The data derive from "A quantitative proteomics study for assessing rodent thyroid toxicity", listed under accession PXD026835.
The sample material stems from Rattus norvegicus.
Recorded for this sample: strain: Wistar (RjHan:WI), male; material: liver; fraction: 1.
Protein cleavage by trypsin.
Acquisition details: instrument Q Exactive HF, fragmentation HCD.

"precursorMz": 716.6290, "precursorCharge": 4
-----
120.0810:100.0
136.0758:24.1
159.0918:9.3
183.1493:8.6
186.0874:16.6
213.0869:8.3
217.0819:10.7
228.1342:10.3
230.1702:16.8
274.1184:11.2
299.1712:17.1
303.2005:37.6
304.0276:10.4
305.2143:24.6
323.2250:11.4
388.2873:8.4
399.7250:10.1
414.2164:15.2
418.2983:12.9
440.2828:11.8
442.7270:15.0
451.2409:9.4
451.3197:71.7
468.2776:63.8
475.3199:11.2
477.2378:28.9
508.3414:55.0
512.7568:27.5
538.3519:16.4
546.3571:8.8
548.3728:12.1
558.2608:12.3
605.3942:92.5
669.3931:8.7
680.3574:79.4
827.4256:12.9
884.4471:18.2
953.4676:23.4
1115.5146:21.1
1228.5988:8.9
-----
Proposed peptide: [+304.2071]-YPDFGC[+57.0215]ALLANLFASEGQPGK[+304.2071] (probable, 90%)
Molecular formula: C118[13C]14H201N27[15N]4O37S; Theoretical neutral mass: 2862.4871 Da; Share of listed intensity explained: 70%; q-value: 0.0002; Precursor neutral mass: 2862.487 Da; Order not shown by the fragments: P2-D3, C6-A7, L9-Q18
Fragment annotation: 120.0810 [imm F] | 136.0758 [imm Y] | 186.0874 [AN internal] | 213.0869 [PD internal] | 217.0819 [SE internal] | 228.1342 [NL internal] | 299.1712 [LAN internal] | 303.2005 [y3^2+] | 305.2143 [whole tag] | 440.2828 [a1] | 451.3197 [y1] | 468.2776 [b1] | 508.3414 [y2] | 605.3942 [y3] | 680.3574 [b3] | 827.4256 [b4] | 884.4471 [b5] | 1115.5146 [b7] | 1228.5988 [b8]